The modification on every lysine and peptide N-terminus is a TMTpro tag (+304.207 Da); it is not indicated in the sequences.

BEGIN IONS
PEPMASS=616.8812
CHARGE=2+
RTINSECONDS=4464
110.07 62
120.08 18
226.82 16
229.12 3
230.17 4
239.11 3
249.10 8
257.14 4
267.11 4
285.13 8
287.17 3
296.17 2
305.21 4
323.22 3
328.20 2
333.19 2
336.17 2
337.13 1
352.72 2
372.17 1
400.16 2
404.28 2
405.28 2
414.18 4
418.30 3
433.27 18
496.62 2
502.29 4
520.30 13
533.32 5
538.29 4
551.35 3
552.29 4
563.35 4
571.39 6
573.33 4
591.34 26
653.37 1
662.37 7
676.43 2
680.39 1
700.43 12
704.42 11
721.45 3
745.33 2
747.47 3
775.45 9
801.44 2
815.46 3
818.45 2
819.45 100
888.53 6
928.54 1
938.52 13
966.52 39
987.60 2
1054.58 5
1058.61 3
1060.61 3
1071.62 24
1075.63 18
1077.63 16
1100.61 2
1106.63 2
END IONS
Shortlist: {"LDELIVAR": "90%"}
PTMs: only the fixed ones
Elemental formula: C49[13C]7H98N12[15N]2O16
Mass error: +1.4 ppm
Intensity explained: 11%
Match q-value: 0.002
Protein: CTP synthase (pyrG, Q6MPP0)
Location: 256-263
Species: Bdellovibrio bacteriovorus
Neutral mass: 1231.748 Da
Residues whose order the peaks leave open: A7-R8
Assigned peaks:
700.43,y6
775.45,b4
662.37,b3
888.53,b5
571.39,y5
533.32,b2
305.21,cleaved tag
418.30,b1
815.46,y7
987.60,b6
328.20,y3-NH3

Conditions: Sample: Bdellovibrio bacteriovorus HD100. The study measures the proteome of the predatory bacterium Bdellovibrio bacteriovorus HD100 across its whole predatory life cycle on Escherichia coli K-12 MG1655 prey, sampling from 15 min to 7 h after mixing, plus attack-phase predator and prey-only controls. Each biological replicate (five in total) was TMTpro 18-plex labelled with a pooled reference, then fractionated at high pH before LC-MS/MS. Protein cleavage by trypsin. MS used: Orbitrap Fusion Lumos.